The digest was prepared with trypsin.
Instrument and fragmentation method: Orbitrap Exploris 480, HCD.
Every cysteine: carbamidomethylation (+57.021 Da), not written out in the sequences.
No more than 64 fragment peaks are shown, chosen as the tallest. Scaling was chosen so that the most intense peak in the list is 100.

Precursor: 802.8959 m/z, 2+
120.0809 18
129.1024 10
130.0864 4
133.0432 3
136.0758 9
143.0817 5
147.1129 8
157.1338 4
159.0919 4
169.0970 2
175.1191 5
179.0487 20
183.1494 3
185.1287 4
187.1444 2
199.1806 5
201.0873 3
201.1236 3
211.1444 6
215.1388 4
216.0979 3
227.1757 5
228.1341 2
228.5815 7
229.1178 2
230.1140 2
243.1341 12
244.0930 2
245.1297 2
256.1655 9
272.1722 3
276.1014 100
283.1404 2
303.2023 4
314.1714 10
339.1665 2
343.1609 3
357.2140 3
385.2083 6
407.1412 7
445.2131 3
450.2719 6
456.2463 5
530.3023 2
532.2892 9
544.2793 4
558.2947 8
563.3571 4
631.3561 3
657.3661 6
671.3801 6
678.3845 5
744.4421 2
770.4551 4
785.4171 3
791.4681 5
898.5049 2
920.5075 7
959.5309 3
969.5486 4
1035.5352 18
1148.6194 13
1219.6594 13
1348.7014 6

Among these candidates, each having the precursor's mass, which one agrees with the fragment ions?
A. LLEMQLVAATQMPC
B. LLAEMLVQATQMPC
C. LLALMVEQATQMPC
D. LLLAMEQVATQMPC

The answer is B. Matched b and y ion counts: 6 for A, 9 for B, 7 for C and 7 for D.

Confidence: secure, 99%
Peak identities: imm C(cam) (133.0432), y1+ (179.0487), a2+ (199.1806), b2+ (227.1757), y2+ (276.1014), int. LAE (314.1714), y3+ (407.1412), int. LAEM (445.2131), a5+ (530.3023), b5+ (558.2947), b6+ (671.3801), b7+ (770.4551), b8+ (898.5049), b9+ (969.5486)